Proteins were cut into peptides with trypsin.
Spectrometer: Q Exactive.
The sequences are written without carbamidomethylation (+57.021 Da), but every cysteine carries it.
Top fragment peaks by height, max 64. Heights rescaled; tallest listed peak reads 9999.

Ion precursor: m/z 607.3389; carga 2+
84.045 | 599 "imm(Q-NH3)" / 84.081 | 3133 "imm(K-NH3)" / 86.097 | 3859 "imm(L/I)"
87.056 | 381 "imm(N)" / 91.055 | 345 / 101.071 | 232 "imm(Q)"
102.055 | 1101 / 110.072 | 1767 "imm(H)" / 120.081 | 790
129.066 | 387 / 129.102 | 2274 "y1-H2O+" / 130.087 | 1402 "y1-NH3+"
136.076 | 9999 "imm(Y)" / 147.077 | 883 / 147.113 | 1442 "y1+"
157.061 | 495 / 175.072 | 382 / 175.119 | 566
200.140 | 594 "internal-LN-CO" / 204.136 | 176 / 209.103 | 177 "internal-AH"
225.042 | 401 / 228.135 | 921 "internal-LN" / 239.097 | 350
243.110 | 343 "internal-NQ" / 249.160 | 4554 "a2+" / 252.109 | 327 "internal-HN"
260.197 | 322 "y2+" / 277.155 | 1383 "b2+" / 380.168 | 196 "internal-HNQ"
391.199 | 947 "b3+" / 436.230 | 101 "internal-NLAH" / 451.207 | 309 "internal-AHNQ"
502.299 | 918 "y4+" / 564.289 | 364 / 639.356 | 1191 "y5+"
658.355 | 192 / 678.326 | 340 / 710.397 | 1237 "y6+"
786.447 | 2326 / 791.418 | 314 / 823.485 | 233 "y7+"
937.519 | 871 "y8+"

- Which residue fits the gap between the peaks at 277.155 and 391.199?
  The gap comes to 114.044. The residue that fits is asparagine (N), residue mass 114.043.

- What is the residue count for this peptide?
  It has 10 residues.

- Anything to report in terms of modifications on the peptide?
  No reportable modification.

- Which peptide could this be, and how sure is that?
  YLNLAHNQLK
Match probability: 99%
Not ruled out: none

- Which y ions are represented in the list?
  y1, y2, y4, y5, y6, y7 and y8.

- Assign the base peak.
  The m/z 136.076 peak is imm(Y), meaning the immonium ion of tyrosine.

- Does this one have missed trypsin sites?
  Missed sites: 0.